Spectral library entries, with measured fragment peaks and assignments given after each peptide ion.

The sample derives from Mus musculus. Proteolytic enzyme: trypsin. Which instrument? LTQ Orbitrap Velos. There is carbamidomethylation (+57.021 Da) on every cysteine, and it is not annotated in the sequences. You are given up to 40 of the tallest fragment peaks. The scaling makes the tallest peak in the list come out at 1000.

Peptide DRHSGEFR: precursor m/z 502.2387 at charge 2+
70.066 284
84.072 304
86.097 254
101.075 216
110.071 493 <immonium H>
112.088 236
115.087 174
120.082 359 <immonium F>
129.100 487
130.086 158
147.113 437
158.092 273 <y1-NH3>
171.149 171
175.119 939 <y1>
199.170 430
227.175 180
244.168 163
255.107 448 <b2-NH3>
256.163 425
257.162 249
258.144 463
272.133 213 <b2>
275.170 133
276.158 251
303.202 331
305.161 176 <y2-NH3>
322.186 1000 <y2>
327.240 164
357.668 135 <y6-H2O²⁺>
366.674 198 <y6²⁺>
402.267 136
436.213 169 <y7-NH3²⁺>
444.725 643 <y7²⁺>
493.726 210 <prec-NH3²⁺>
508.254 159 <y4>
567.261 145
595.283 414 <y5>
654.292 161 <a6>
682.288 289 <b6>
732.343 285 <y6>
Posterior probability: 99%